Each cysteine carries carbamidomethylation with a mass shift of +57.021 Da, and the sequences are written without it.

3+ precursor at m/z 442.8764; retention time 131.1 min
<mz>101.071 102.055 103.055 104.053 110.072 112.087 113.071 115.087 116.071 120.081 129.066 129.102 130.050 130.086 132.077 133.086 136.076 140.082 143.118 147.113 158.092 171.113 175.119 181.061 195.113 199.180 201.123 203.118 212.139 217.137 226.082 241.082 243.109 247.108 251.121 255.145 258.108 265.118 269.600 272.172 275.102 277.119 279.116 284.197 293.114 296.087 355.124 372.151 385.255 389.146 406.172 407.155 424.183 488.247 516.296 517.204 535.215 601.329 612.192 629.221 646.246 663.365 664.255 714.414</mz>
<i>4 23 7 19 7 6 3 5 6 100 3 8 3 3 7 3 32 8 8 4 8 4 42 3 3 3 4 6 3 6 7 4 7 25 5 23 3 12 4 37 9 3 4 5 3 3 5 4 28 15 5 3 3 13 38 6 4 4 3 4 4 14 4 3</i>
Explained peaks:
175.119	y1
272.172	y2
385.255	y3
516.296	y4
663.365	y5
293.114	b2
407.155	b3
535.215	b4
664.255	b5
158.092	y1-NH3
255.145	y2-NH3
275.102	b2-H2O
389.146	b3-H2O
517.204	b4-H2O
646.246	b5-H2O
102.055	a1
265.118	a2
243.109	NQ internal
251.121	FM-CO internal
258.108	QE internal
277.119	EF internal
279.116	FM internal
372.151	NQE internal
406.172	YNQ internal
101.071	immonium Q
104.053	immonium M
112.087	immonium R-NH3
120.081	immonium F
136.076	immonium Y
Suggested sequence: EYNQEFMLPR
Probability correct: 99%
PTMs: none | Calculated monoisotopic mass: 1325.6074 Da | Precursor error: -0.0 ppm | Share of listed intensity explained: 71% | Cleavages seen: 8 of 9
Apparently also in the isolation window: GLILPTDR [z=2] - b2 171.113, b3 284.197, y4 488.247, y5 601.329, y6 714.414

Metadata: Sample: Brugia malayi. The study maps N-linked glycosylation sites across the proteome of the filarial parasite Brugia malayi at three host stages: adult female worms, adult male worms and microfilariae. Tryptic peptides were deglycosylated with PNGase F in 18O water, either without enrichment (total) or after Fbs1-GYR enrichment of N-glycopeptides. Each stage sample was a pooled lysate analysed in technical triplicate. Recorded for this sample: material: whole worms; time: adult male; treatment: PNGase F deglycosylation in 18O water; extract: total tryptic peptides (no enrichment). Cleaved with trypsin. Note that the instrument was Q Exactive.